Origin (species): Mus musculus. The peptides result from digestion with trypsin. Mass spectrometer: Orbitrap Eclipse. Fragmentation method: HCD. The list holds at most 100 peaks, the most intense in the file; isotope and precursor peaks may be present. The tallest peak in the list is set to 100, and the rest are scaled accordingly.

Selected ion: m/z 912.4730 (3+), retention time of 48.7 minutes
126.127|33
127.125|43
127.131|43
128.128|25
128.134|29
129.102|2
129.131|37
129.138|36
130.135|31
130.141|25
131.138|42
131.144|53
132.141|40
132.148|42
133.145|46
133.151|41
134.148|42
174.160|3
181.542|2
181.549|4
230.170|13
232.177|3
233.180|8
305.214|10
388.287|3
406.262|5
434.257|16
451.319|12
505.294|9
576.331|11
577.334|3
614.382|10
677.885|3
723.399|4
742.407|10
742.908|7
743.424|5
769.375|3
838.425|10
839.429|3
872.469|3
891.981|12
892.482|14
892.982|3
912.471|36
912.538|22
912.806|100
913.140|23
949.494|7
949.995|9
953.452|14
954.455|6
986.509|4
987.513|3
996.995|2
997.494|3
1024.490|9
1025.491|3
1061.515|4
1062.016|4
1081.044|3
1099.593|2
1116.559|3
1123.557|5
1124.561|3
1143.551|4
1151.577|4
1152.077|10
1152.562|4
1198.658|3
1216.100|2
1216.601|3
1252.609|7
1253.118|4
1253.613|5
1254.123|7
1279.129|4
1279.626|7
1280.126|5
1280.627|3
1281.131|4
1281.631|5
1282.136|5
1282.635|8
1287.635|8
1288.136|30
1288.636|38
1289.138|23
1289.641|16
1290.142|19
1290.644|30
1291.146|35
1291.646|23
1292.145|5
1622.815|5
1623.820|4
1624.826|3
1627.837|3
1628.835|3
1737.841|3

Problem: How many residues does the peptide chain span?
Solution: Residues: 18.

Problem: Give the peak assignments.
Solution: 126.127 is reporter ion, 127.125 is reporter ion, 127.131 is reporter ion, 128.128 is reporter ion, 128.134 is reporter ion, 129.131 is reporter ion, 129.138 is reporter ion, 130.135 is reporter ion, 130.141 is reporter ion, 131.138 is reporter ion, 131.144 is reporter ion, 132.141 is reporter ion, 132.148 is reporter ion, 133.145 is reporter ion, 133.151 is reporter ion, 134.148 is reporter ion, 305.214 is cleaved tag, 406.262 is a1, 434.257 is b1, 451.319 is y1, 505.294 is b2, 576.331 is b3, 577.334 is b3 isotope, 614.382 is y2, 677.885 is y8²⁺, 723.399 is b4, 742.407 is y9²⁺, 742.908 is y9²⁺ isotope, 743.424 is y3, 769.375 is b11²⁺, 838.425 is b5, 839.429 is b5 isotope, 872.469 is y4, 891.981 is y12²⁺, 892.482 is y12²⁺ isotope, 892.982 is y12²⁺ 2nd isotope, 912.471 is prec³⁺, 912.806 is prec³⁺ isotope, 913.140 is prec³⁺ 2nd isotope, 949.494 is y13²⁺, 949.995 is y13²⁺ isotope, 953.452 is b6, 954.455 is b6 isotope, 986.509 is y5, 987.513 is y5 isotope, 996.995 is b15²⁺, 997.494 is b15²⁺ isotope, 1024.490 is b7, 1025.491 is b7 isotope, 1061.515 is b16²⁺, 1062.016 is b16²⁺ isotope, 1099.593 is y6, 1123.557 is b8, 1124.561 is b8 isotope, 1151.577 is y17²⁺, 1152.077 is y17²⁺ isotope, 1198.658 is y7, 1252.609 is b9, 1253.613 is b9 isotope

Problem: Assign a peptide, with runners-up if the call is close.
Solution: [TMTpro]-EAAFDDAVEERVINEEYK[TMTpro]
Probability correct: 0.99